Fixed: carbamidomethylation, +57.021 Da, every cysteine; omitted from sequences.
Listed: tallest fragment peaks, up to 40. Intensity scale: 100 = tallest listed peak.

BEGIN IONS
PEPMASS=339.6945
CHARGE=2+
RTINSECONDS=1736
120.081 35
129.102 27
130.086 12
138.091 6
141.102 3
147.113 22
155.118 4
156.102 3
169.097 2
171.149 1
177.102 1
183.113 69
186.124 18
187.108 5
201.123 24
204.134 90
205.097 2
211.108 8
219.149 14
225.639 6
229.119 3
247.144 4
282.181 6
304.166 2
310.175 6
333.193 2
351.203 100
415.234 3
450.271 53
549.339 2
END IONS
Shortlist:
  EVVFGK: almost certain
Calculated monoisotopic mass: 677.3748 Da
Bond coverage: 5 of 5
Protein match: Mitochondrial uncoupling protein 4 (SLC25A27, O95847)
Species: Homo sapiens
Precursor neutral mass: 677.374 Da
Order not shown by the fragments: none
What each peak is:
m/z 120.08: imm F
m/z 129.10: y1-H2O
m/z 130.09: y1-NH3
m/z 147.11: y1
m/z 177.10: internal-FG-CO
m/z 186.12: y2-H2O
m/z 187.11: y2-NH3
m/z 201.12: a2
m/z 204.13: y2
m/z 205.10: internal-FG
m/z 211.11: b2-H2O
m/z 219.15: internal-VF-CO
m/z 225.64: y4++
m/z 229.12: b2
m/z 247.14: internal-VF
m/z 304.17: internal-VFG
m/z 310.18: b3-H2O
m/z 333.19: y3-H2O
m/z 351.20: y3
m/z 450.27: y4
m/z 549.34: y5

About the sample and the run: Taxon: Homo sapiens. The protease used was trypsin. The method of fragmentation was HCD.